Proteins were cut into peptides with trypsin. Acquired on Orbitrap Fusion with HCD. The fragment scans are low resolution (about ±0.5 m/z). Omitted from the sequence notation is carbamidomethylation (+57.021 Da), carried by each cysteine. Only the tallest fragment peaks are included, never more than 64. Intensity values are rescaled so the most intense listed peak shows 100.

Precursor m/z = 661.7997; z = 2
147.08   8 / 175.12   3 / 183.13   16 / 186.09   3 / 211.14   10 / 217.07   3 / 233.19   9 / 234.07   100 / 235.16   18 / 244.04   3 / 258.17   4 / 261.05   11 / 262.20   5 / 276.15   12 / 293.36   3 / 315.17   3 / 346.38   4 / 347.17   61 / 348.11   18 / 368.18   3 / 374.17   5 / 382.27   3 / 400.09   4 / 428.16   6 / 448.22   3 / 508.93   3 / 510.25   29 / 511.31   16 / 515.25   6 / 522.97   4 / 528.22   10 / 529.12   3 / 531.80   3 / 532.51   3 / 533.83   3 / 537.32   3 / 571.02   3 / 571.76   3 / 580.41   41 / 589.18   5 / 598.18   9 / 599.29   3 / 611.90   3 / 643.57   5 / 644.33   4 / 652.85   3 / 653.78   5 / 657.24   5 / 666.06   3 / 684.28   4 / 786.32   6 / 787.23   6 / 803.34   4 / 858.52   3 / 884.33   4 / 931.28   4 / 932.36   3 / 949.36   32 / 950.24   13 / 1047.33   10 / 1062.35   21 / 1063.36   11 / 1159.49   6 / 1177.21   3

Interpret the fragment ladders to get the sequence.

A precursor at m/z 661.7997 with charge 2+ means a neutral mass of 1321.585 Da.

y series, C-terminal residue first, counted from water plus a proton (19.018):
y1 147.08: +128.06 = K/Q
y2 276.15: +129.07 = E
y4 528.22: +252.07 = a gap that could be D + H
y5 657.24: +129.02 = E
y6 786.32: +129.08 = E
y7 949.36: +163.04 = Y
y8 1062.35: +112.99 = L/I
y9 1159.49: +97.14 = P
The whole peptide (MH+) lies 163.10 above the last y ion, matching Y

b ladder from the N-terminus, baseline proton = 1.007:
b2 261.05: +260.04 = a gap that could be E + M, or F + L/I, or L/I + M(+15.99), or P + Y
b4 537.32: +276.27 = a gap that could be E + F, or E + M(+15.99), or L/I + Y
b ion 1047.33: +510.01 = a stretch of undetermined residues
What is left from the last b ion to MH+ less water: 257.25 = a gap that could be A + W, or C(+57.02) + P, or E + K/Q, or R + T

The steps fix YPLYEE[gap 252.07]E(K/Q), where a mass stands for residues that they leave open. L = Leu or Ile.

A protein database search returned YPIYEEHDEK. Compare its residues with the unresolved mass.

- HD: calculated 252.086, observed 252.07
Total: 1321.583 Da calculated, 1321.585 Da from the precursor.

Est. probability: 0.99
Explained peaks: 580.41: y9++; 949.36: y7; 510.25: y4-H2O; 1062.35: y8; 950.24: y7 M+1; 276.15: y2; 261.05: b2; 1063.36: y8 M+1; 528.22: y4; 1047.33: b8; 233.19: a2; 147.08: y1; 1159.49: y9; 786.32: y6; 657.24: y5; 931.28: y7-H2O; 258.17: y2-H2O; 531.80: y8++; 537.32: b4; 529.12: y4 M+1; 652.85: precursor-H2O++